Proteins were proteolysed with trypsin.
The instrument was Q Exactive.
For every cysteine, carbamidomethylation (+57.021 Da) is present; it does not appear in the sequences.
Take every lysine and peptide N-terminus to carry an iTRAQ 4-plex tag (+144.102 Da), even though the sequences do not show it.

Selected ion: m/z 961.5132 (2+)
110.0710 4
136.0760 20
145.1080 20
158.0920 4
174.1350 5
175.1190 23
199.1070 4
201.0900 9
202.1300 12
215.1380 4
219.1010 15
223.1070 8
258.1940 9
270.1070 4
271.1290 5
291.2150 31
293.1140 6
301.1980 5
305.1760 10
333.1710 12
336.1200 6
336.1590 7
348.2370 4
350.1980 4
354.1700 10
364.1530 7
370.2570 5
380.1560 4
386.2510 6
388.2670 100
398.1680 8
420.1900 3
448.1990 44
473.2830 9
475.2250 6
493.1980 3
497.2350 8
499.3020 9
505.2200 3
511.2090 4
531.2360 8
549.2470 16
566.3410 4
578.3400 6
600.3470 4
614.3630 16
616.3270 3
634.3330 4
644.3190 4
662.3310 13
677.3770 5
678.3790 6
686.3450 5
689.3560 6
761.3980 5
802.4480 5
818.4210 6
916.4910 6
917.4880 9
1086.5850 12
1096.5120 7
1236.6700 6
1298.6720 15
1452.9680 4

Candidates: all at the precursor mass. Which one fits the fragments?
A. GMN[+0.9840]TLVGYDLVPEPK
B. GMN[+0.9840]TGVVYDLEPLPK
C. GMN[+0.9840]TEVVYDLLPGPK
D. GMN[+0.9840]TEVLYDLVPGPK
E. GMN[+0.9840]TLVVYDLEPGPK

Answer A: GMN[+0.9840]TLVGYDLVPEPK. Count of matched b and y ions: 11 for A, 6 for B, 6 for C, 6 for D and 8 for E.

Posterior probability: 0.99
Fragment annotation:
immonium Y 136.0760
whole tag 145.1080
a1 174.1350
b1 202.1300
int(TL) 215.1380
y1 291.2150
a2 305.1760
b2 333.1710
int(GYD) 336.1200
y2-H2O 370.2570
y2 388.2670
b3 448.1990
y3-H2O 499.3020
b4-H2O 531.2360
b4 549.2470
y4 614.3630
a5 634.3330
b5-H2O 644.3190
b5 662.3310
b6 761.3980
b7 818.4210
b9 1096.5120